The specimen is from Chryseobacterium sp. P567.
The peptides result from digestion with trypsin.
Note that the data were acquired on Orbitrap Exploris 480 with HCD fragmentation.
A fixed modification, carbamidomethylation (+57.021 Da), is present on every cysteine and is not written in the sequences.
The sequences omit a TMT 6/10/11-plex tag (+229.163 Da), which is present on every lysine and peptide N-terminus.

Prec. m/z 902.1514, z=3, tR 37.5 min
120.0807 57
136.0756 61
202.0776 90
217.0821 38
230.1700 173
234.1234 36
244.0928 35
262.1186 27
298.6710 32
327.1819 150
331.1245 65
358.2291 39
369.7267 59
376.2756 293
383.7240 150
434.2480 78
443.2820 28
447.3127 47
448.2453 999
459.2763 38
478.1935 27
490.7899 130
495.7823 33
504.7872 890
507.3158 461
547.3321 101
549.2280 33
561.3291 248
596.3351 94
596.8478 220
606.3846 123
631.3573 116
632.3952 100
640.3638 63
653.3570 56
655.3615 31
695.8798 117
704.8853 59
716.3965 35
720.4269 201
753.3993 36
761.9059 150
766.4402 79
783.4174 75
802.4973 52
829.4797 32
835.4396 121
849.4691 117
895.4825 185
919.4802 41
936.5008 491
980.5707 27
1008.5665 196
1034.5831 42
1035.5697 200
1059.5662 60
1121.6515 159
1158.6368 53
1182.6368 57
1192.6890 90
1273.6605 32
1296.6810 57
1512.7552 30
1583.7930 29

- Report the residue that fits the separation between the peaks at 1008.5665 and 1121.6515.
  The spacing comes out at 113.0850. That corresponds to leucine or isoleucine (L/I), residue mass 113.0841.

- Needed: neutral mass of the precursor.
  2703.432 Da, i.e. (m/z − 1.00728) × 3.

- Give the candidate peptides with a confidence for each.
  QTHGLELIASENFVSENVMK
Confidence in the match: high, 99%
Runners-up: none

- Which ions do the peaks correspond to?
  120.0807 immonium F, 217.0821 internal-SE, 230.1700 cleaved tag, 234.1234 internal-NF-28, 244.0928 internal-EN, 262.1186 internal-NF, 298.6710 b3^2, 327.1819 b4^2, 331.1245 internal-SEN, 358.2291 b1, 376.2756 y1, 383.7240 b5^2, 448.2453 b6^2, 459.2763 b2, 478.1935 internal-SENF, 495.7823 b7-18^2, 504.7872 b7^2, 507.3158 y2, 561.3291 b8^2, 596.3351 b3, 596.8478 b9^2, 606.3846 y3, 631.3573 b10-18^2, 640.3638 b10^2, 653.3570 b4, 695.8798 b11-18^2, 704.8853 b11^2, 720.4269 y4, 753.3993 b12-17^2, 761.9059 b12^2, 766.4402 b5, 835.4396 b13^2, 849.4691 y5, 895.4825 b6, 919.4802 y6-17, 936.5008 y6, 980.5707 a7, 1008.5665 b7, 1035.5697 y7, 1121.6515 b8, 1182.6368 y8, 1192.6890 b9, 1296.6810 y9, 1512.7552 y11, 1583.7930 y12

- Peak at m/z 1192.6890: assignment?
  At m/z 1192.6890: b9, corresponding to the first 9 residues (QTHGLELIA), charge 1+.

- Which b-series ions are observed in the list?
  b1, b2, b3, b4, b5, b6, b7, b8, b9, b10, b11, b12 and b13.

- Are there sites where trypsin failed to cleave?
  None were missed.